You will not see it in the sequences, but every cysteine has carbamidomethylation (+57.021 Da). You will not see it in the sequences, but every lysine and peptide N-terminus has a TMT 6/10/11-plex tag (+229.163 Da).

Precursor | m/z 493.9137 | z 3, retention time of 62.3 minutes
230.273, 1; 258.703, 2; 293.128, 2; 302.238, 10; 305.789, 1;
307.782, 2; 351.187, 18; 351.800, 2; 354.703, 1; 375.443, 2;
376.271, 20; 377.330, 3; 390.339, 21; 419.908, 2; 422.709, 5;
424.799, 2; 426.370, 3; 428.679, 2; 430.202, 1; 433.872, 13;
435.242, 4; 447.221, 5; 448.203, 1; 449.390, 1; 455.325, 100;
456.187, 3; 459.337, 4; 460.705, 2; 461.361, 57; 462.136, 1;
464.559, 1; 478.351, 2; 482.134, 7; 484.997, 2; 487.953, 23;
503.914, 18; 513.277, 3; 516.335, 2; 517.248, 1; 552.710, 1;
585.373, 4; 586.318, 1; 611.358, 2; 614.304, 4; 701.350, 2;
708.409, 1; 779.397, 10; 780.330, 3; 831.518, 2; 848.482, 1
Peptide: TVT(ph)PASS(ph)AK
Confidence: 60%
Runners-up: TVT(ph)PAS(ph)SAK (prob. 20%)
The peaks do not settle the modification site.
Observed mass: 1478.719 Da
Peaks accounted for for the leading candidate: 351.187 y4²⁺, 376.271 y1, 516.335 y3-H3PO4, 614.304 y3, 701.350 y4, 779.397 b5

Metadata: The sample was taken from Mus musculus. Proteins were proteolysed with trypsin. The spectra come from Orbitrap Fusion, and fragmentation was by CID.